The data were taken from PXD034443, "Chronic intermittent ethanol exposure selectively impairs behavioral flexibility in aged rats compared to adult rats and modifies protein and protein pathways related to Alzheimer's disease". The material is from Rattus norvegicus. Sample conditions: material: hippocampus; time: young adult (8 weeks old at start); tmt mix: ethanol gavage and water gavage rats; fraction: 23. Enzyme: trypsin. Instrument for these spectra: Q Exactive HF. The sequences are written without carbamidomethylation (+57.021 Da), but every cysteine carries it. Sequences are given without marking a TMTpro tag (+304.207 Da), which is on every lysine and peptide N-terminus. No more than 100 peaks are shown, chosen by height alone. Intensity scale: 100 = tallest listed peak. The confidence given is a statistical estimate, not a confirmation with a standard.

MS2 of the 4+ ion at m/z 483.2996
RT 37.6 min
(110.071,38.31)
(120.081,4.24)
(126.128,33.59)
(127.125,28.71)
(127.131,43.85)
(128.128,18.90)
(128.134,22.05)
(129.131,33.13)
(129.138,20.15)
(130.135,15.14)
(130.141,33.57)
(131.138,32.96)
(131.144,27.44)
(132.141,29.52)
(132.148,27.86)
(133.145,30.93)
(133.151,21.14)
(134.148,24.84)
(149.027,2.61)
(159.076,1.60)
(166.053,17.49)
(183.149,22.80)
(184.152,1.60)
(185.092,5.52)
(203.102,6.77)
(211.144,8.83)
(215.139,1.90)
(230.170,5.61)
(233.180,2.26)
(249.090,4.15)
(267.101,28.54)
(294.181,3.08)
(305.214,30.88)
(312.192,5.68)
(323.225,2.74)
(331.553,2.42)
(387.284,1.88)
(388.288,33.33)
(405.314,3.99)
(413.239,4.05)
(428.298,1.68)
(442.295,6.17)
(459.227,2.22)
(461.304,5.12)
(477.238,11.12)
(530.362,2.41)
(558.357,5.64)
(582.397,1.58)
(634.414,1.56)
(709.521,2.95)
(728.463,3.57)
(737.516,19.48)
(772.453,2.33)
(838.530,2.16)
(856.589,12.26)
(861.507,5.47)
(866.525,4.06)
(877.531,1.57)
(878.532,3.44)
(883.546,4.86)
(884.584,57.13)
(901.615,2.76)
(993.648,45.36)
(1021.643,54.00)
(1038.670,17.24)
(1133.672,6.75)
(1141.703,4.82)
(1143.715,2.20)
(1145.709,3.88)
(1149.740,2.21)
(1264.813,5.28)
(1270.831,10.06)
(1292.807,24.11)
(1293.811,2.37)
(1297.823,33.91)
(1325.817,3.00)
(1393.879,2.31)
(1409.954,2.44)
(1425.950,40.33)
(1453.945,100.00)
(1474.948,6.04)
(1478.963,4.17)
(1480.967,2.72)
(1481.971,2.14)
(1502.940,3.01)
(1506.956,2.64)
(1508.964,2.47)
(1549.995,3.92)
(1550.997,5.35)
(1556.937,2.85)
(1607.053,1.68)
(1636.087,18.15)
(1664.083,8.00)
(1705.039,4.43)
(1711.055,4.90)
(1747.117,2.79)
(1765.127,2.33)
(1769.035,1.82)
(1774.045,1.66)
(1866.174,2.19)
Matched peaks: 166.05 (y1), 267.10 (y2), 477.24 (y4), 737.52 (b1), 884.58 (b2), 1021.64 (b3), 1453.95 (b4), 1551.00 (b5), 1664.08 (b6), 1765.13 (b7), 203.10 (y2-64), 249.09 (y2-18), 413.24 (y4-64), 459.23 (y4-18), 1747.12 (b7-18), 709.52 (a1), 856.59 (a2), 993.65 (a3), 1425.95 (a4), 1636.09 (a6), 183.15 (PI-28 internal), 211.14 (PI internal), 215.14 (IT internal), 294.18 (PIT-18 internal), 312.19 (PIT internal), 530.36 (KP internal), 110.07 (imm. H), 120.08 (imm. F), 305.21 (tag ion), 126.13 (reporter), 127.13 (reporter), 127.13 (reporter), 128.13 (reporter), 128.13 (reporter), 129.13 (reporter), 129.14 (reporter), 130.14 (reporter), 130.14 (reporter), 131.14 (reporter), 131.14 (reporter), 132.14 (reporter), 132.15 (reporter), 133.15 (reporter), 133.15 (reporter), 134.15 (reporter), 184.15 (PI-28 internal+i)
Suggested sequence: KFHKPITM[Oxidation]
Posterior probability: 99%
Could also be: none in contention
Modifications: oxidation on M8
Chemical formula: C71[13C]21H151N15[15N]6O20S
Calculated mass: 1929.1692 Da
Mass error: +0.1 ppm
Residues whose order the peaks leave open: none